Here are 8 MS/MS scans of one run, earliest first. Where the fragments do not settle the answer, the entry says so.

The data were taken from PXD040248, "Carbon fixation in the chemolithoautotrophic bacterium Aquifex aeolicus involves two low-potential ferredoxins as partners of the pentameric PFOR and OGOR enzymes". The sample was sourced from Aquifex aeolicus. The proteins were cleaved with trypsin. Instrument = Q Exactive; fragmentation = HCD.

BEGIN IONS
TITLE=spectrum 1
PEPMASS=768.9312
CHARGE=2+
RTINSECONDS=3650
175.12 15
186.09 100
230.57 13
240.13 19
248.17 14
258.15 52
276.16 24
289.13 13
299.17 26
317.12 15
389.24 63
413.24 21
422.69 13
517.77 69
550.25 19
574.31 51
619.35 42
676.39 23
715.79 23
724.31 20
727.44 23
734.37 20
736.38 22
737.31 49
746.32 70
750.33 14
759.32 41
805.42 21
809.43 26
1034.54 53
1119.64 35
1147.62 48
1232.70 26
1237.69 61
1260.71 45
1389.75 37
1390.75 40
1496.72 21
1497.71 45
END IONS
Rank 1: ANLPQREPQILEK with an M+1 precursor - 99%
Matched intensity: 59%
Neutral mass: 1535.848 Da (M+1 peak)
Order taken from the database: A1-N2, P4-E7, P8-Q9
Peak assignments: b2 = 186.09, b9^2 = 517.77, y3 = 389.24, y10 = 1237.69, b9 = 1034.54, y2-H2O = 258.15, b10^2 = 574.31, b10 = 1147.62, b11 = 1260.71, y10^2 = 619.35, b12+i = 1390.75, b12 = 1389.75, b7 = 809.43, b3 = 299.17, y2 = 276.16, y6 = 727.44, PQREPQ internal = 736.38

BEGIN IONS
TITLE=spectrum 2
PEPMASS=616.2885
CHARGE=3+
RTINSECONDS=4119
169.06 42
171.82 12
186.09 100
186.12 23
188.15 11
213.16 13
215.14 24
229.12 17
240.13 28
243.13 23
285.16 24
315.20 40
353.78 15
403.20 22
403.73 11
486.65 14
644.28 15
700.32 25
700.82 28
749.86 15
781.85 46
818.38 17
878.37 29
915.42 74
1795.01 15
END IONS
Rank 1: ANVYLM[+15.9949]SHPEEAC[+71.0371]PAK - 35%
Neutral mass: 1845.844 Da
Peak assignments: b2 = 186.09, y8 = 915.42, y13^2 = 781.85, b2-NH3 = 169.06, y3 = 315.20, y12^2+i = 700.82, y12^2 = 700.32, b3 = 285.16, y13-CH4SO^2 = 749.86

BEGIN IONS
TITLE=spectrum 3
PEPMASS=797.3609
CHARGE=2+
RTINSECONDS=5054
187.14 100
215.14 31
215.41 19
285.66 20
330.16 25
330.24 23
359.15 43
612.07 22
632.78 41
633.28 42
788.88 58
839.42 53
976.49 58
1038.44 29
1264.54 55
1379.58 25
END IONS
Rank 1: TIDPETC[+57.0215]E[+14.0157]FKPQD - 30% or TIDPETC[+57.0215]EFK[+14.0157]PQD - 5%
Neutral mass: 1592.707 Da
Peak assignments (top candidate): a2 = 187.14, y10 = 1264.54, y3 = 359.15, y10^2+i = 633.28, y10^2 = 632.78, b2 = 215.14, y8 = 1038.44, b3 = 330.16, y11 = 1379.58

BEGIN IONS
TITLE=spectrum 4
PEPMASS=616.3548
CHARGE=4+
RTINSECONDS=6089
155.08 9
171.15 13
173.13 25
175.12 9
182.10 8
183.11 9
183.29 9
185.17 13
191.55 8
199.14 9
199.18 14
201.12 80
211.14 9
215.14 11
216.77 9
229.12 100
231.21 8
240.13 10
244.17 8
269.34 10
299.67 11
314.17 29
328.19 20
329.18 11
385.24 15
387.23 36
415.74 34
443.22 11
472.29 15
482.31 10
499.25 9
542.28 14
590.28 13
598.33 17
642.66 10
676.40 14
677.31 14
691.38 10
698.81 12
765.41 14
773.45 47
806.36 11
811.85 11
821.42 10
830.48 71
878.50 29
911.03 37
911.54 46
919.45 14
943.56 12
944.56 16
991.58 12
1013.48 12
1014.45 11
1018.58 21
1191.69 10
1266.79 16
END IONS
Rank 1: VEVVDVPEEKAPLIIGPGGSTVKK with an M+1 precursor - 90%
Matched intensity: 54%
Neutral mass: 2461.390 Da (M+1 peak)
Order taken from the database: V1-E2, V4-D5, P7-A11, P12-I14, G18-K24
Peak assignments: b2 = 229.12, a2 = 201.12, y9 = 830.48, y8 = 773.45, y18^2 = 911.03, y8^2 = 387.23, y9^2 = 415.74, VVD internal = 314.17, b3 = 328.19, y13 = 1266.79, y10^2 = 472.29, y7 = 676.40, b5 = 542.28, VV-CO internal = 171.15, y10 = 943.56, EKA internal = 329.18, EVVD internal = 443.22, GP internal = 155.08, PL internal = 211.14, VV internal = 199.14

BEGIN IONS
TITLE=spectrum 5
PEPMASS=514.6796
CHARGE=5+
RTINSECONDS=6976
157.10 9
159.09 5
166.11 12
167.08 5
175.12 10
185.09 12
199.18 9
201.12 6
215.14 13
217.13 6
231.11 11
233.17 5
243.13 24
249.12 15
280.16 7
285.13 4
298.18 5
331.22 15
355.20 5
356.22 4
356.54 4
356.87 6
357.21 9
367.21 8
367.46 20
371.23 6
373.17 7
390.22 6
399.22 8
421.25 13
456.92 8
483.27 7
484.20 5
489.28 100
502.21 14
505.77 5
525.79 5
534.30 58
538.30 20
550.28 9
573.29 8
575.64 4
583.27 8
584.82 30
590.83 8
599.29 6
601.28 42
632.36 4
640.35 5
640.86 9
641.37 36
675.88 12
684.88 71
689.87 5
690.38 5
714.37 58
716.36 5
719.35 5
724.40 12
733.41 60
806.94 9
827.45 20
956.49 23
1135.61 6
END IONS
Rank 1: KEDEVLLEFPSLTPEKPLGDRR with an M+1 precursor - 99%
Matched intensity: 82%
Neutral mass: 2568.362 Da (M+1 peak)
Order taken from the database: K1-D3, P14-E15, P17-D20
Peak assignments: y13^3 = 489.28, y12^2 = 684.88, y13^2 = 733.41, b6 = 714.37, y9^2 = 534.30, b5 = 601.28, y11^2 = 641.37, y10^2 = 584.82, y4-H2O^2 = 243.13, b8 = 956.49, y14^3 = 538.30, b7 = 827.45, y2 = 331.22, b4 = 502.21, y7^2 = 421.25, LT internal = 215.14, y2^2 = 166.11, y12-H2O^2 = 675.88, y13-H2O^2 = 724.40, PS internal = 185.09, y1 = 175.12, y14^2 = 806.94, PS-CO internal = 157.10, y6^2 = 357.21, b5-H2O = 583.27, a5 = 573.29, y12^3 = 456.92, PSLT internal = 399.22, b3 = 373.17, PSL-H2O internal = 280.16, y9^3+i = 356.87, SL internal = 201.12, y10^3 = 390.22, b4-H2O = 484.20, PSL internal = 298.18, y9-NH3^2 = 525.79, PS-H2O internal = 167.08, PEK internal = 355.20, LLE internal = 356.22, y11-H2O^2 = 632.36, y9^3 = 356.54

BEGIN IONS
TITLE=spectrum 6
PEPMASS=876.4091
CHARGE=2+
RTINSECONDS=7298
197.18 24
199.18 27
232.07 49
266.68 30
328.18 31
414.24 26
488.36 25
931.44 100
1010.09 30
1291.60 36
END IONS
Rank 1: AC[+57.0215]VQFNVPYYTTMR with an M+2 precursor - 60%
Neutral mass: 1750.804 Da (M+2 peak)
Peak assignments: y7 = 931.44, b2 = 232.07, y10 = 1291.60

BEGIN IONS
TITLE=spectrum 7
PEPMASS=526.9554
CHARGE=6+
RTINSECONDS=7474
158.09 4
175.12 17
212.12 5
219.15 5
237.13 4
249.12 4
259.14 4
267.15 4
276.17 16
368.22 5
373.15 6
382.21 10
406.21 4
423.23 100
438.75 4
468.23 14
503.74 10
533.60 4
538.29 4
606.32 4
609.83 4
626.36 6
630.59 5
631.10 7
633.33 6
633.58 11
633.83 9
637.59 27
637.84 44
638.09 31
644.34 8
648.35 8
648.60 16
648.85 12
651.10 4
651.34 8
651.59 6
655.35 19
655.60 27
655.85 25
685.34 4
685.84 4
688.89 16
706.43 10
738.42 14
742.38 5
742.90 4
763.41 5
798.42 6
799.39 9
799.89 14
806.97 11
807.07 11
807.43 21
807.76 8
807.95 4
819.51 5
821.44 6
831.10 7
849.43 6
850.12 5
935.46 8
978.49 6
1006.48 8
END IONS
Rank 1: KPNEIRPIWIEVHPFERPHGNAIFTR with an M+3 precursor - 60%
Neutral mass: 3155.689 Da (M+3 peak)
Peak assignments: y3 = 423.23, y1 = 175.12, y2 = 276.17, b11^2 = 688.89, b6 = 738.42, y3^2 = 212.12, y2-NH3 = 259.14, y1-NH3 = 158.09, y3-NH3 = 406.21

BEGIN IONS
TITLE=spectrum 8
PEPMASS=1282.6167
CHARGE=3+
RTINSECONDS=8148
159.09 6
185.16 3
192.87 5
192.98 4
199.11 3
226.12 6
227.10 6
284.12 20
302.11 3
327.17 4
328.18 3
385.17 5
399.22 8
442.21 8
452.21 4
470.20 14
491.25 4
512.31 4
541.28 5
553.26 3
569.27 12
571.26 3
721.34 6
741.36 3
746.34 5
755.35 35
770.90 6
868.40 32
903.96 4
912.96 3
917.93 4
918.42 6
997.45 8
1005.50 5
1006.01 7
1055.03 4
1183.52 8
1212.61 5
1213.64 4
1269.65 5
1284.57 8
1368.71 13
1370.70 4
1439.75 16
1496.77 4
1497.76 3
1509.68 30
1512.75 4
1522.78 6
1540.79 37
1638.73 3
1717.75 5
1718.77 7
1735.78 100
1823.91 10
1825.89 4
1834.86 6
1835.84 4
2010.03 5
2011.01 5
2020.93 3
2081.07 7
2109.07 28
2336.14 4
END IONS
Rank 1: LVDALQTADREGVATPADWVPEPQTWEFTEENTK with an M+2 precursor - 99%
Matched intensity: 86%
Neutral mass: 3844.828 Da (M+2 peak)
Order taken from the database: L1-D3, Q6-E11, P16-D18, P23-Q24, T29-E30, E31-K34
Peak assignments: y14 = 1735.78, b15 = 1540.79, y12^2 = 755.35, y7 = 868.40, y12 = 1509.68, b20 = 2109.07, PAD internal = 284.12, b14 = 1439.75, PADW internal = 470.20, b13 = 1368.71, PADWV internal = 569.27, b18 = 1823.91, y8 = 997.45, y9 = 1183.52, y10 = 1284.57, b4 = 399.22, a20 = 2081.07, b19^2+i = 1006.01, PE internal = 227.10, y15 = 1834.86, immonium W = 159.09, y6 = 721.34, PQ internal = 226.12, b15-H2O = 1522.78, b15^2 = 770.90, y15^2+i = 918.42, y12-H2O^2 = 746.34, b11 = 1212.61, b19^2 = 1005.50, TPAD internal = 385.17, b12 = 1269.65, y14-H2O = 1717.75, y15^2 = 917.93, y4 = 491.25, PQT internal = 327.17, b20^2 = 1055.03, PEPQ internal = 452.21, b5 = 512.31, y16 = 2020.93, TP internal = 199.11, y13 = 1638.73, DW internal = 302.11, a2 = 185.16, b3 = 328.18, PEPQT internal = 553.26